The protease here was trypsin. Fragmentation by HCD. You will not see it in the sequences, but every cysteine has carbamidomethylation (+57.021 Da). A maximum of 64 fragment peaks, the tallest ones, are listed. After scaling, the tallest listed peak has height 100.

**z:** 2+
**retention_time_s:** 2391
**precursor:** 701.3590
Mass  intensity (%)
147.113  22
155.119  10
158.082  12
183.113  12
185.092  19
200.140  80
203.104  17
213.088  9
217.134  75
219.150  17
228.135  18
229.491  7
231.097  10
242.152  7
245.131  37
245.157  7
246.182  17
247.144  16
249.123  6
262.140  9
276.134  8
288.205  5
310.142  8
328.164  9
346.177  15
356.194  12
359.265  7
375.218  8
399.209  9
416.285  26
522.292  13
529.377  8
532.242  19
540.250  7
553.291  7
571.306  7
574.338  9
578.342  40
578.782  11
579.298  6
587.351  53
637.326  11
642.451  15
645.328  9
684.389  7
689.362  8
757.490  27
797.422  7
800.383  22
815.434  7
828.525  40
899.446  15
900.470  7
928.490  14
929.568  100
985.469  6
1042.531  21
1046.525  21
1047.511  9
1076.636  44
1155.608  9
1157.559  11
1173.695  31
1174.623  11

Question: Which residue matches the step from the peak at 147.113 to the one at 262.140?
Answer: The gap equals 115.027 and corresponds to aspartate (D), which has a residue mass of 115.027.

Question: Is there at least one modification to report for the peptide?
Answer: No, none.

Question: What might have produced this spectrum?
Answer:
- NIQFVYDFLDK (99%)

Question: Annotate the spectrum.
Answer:
147.113,y1
200.140,a2
228.135,b2
262.140,y2
356.194,b3
522.292,y4
578.782,y9-18^2
637.326,y5
800.383,y6
899.446,y7
1046.525,y8
1157.559,y9-17